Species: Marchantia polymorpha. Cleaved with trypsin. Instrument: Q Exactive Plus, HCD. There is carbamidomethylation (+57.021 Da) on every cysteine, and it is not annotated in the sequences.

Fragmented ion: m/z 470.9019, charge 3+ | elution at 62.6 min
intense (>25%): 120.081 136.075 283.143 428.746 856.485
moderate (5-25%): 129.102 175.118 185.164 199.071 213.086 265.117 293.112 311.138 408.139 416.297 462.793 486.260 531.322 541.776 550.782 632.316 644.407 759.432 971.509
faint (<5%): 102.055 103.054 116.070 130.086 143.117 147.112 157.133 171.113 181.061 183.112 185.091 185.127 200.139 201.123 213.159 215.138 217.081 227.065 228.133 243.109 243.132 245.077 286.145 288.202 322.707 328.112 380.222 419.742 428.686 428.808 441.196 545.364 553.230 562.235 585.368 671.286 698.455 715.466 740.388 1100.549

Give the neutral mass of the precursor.
1409.684 Da, the result of (m/z minus 1.00728) times 3.

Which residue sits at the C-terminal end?
R = arginine.

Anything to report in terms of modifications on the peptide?
None.

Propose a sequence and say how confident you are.
FYEDPDLDKIR
Match probability: 0.99
Close rivals: nothing close

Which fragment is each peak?
175.12 -> y_1, 288.20 -> y_2, 416.30 -> y_3, 531.32 -> y_4, 644.41 -> y_5, 322.71 -> y_5++, 759.43 -> y_6, 380.22 -> y_6++, 856.49 -> y_7, 428.75 -> y_7++, 971.51 -> y_8, 486.26 -> y_8++, 1100.55 -> y_9, 550.78 -> y_9++, 632.32 -> y_10++, 311.14 -> b_2, 200.14 -> y_3-NH3++, 419.74 -> y_7-H2O++, 541.78 -> y_9-H2O++, 283.14 -> a_2, 185.09 -> DP-CO internal, 213.09 -> DP internal, 217.08 -> ED-CO internal, 227.07 -> ED-H2O internal, 245.08 -> ED internal, 265.12 -> YE-CO internal, 293.11 -> YE internal, 328.11 -> DPD internal, 408.14 -> YED internal, 441.20 -> DPDL internal, 102.06 -> imm E, 120.08 -> imm F, 136.08 -> imm Y

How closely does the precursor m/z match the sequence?
The theoretical value, m/z 470.9015, yields a relative error of +0.8 ppm.

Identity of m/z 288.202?
The peak at m/z 288.202 comes from y_2, that is, the last 2 residues (IR), charge 1+.